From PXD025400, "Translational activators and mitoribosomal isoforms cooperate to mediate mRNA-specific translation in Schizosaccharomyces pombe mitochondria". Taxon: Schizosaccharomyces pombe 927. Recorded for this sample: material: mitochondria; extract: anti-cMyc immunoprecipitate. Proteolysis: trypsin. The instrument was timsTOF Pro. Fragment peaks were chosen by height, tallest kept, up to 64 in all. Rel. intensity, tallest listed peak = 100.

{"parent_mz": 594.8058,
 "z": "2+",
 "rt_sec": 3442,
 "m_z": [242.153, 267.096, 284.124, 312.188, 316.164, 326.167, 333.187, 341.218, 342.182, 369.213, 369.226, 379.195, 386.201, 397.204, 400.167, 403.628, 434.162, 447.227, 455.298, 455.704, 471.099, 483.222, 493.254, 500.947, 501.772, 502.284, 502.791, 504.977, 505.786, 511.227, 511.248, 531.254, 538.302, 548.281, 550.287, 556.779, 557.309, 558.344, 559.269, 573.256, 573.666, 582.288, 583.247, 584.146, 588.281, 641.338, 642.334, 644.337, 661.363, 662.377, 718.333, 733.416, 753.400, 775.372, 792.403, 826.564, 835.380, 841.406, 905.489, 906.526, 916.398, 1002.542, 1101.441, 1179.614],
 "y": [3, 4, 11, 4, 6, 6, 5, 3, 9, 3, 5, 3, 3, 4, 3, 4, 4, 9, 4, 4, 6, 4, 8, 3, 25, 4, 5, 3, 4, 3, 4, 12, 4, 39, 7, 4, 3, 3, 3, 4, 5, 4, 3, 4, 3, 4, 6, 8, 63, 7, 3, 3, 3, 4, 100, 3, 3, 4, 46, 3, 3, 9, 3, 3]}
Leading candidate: ADPLMITNASR [99%]
Theoretical neutral mass: 1187.5969 Da
Bond coverage: 7 of 10
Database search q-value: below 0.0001
Source protein: Translocator protein homolog (SPBC725.10, O94327)
Species: Schizosaccharomyces pombe
Interpreted peaks:
284.124: b3
316.164: y3-NH3
333.187: y3
342.182: PLM internal
369.213: a4
379.195: b4-H2O
397.204: b4
447.227: y4
493.254: y9-NH3++
501.772: y9++
531.254: y5-NH3
548.281: y5
550.287: y10-H2O++
641.338: b6
644.337: y6-NH3
661.363: y6
775.372: y7-NH3
792.403: y7
905.489: y8
1002.542: y9